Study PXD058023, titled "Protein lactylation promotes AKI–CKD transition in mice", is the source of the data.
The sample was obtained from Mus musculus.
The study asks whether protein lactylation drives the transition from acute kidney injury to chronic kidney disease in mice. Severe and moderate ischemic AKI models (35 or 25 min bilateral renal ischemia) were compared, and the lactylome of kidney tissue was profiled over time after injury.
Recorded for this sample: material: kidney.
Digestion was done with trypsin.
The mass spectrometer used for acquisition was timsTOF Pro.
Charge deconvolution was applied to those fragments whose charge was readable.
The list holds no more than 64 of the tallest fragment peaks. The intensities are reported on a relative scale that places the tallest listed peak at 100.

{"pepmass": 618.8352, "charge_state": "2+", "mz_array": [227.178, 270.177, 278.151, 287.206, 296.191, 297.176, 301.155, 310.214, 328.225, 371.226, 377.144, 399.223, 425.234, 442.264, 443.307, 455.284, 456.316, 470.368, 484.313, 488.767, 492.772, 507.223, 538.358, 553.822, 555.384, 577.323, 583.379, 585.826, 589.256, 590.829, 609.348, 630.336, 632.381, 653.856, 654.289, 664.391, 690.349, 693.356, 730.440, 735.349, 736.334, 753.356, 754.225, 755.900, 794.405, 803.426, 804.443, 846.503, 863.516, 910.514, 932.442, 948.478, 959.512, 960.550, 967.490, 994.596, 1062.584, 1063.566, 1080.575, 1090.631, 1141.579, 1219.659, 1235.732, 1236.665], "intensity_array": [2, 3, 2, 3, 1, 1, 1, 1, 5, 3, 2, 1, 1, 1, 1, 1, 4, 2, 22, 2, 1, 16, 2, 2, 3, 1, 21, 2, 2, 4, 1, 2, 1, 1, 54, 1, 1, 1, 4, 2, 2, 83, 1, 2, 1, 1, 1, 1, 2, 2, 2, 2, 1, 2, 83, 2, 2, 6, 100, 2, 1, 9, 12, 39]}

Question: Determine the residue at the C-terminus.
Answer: Residue: lysine (K).

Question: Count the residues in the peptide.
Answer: 10 amino acid residues.

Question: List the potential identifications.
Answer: GVIK[hydroxyisobutyryl]VFNDMK
ID confidence: high, 90%

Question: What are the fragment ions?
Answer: 270.177 = b_3; 278.151 = y_2; 377.144 = int FND; 456.316 = a_4; 484.313 = b_4; 507.223 = y_4; 555.384 = a_5; 583.379 = b_5; 654.289 = y_5; 730.440 = b_6; 735.349 = y_6-H2O; 736.334 = y_6-NH3; 753.356 = y_6; 959.512 = b_8; 967.490 = y_7; 1063.566 = y_8-NH3; 1080.575 = y_8; 1236.665 = precursor

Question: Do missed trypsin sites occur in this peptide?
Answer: Missed cleavages: none.

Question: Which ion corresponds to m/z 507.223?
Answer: The peak at m/z 507.223 is y_4: the last 4 residues (NDMK), charge 1+.

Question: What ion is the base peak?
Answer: Ion y_8 is the peak at m/z 1080.575: the last 8 residues (IKVFNDMK), charge 1+.

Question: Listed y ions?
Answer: y2, y4, y5, y6, y7 and y8.